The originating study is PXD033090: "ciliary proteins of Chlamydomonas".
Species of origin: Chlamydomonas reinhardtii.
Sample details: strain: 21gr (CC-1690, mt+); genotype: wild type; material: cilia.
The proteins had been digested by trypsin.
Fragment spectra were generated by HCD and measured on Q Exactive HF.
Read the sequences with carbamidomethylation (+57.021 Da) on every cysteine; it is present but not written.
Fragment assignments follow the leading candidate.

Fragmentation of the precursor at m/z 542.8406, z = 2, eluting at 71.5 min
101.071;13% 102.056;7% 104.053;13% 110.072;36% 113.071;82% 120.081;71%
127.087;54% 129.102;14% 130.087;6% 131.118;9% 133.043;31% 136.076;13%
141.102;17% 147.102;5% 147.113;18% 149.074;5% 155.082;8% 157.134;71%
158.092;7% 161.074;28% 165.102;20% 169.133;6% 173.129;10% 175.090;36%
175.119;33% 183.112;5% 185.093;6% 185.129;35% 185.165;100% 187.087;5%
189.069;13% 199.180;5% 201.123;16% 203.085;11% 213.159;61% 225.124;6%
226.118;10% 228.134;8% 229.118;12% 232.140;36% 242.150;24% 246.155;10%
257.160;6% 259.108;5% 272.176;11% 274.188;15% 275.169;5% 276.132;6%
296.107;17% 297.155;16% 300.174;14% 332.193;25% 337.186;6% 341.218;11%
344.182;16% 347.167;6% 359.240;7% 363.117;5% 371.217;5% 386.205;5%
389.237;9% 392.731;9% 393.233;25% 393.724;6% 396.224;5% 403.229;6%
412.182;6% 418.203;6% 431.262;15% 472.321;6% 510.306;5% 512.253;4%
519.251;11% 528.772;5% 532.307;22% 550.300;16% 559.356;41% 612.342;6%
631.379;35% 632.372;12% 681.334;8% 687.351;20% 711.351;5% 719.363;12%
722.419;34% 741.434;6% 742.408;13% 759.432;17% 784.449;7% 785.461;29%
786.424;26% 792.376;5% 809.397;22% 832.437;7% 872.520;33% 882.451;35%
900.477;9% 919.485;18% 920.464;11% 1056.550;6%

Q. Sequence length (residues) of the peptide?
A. The peptide is 10 residues long.

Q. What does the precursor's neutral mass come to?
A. Evaluating 2 × (m/z − 1.00728) gives 1083.667 Da.

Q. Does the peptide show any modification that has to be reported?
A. No, none.

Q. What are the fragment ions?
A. imm(Q) (101.071), y1-H2O (129.102), y1-NH3 (130.087), y1 (147.113), a2 (185.165), b2 (213.159), y2-H2O (257.160), y2 (275.169), y3 (332.193), int VIQ (341.218), y7-H2O++ (371.217), int TVGQ (386.205), y4 (431.262), y5 (532.307), y6 (631.379), y7-H2O (741.434), y7-NH3 (742.408), y7 (759.432), y8 (872.520)

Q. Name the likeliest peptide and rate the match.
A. LVIQVTVGQK (confidence 99%)
Another precursor seems to contribute: FQQMFEVR [z=2] - y1 (175.119), y2 (274.188), b2 (276.132), y3 (403.229), y4 (550.300), y5 (681.334), y6 (809.397)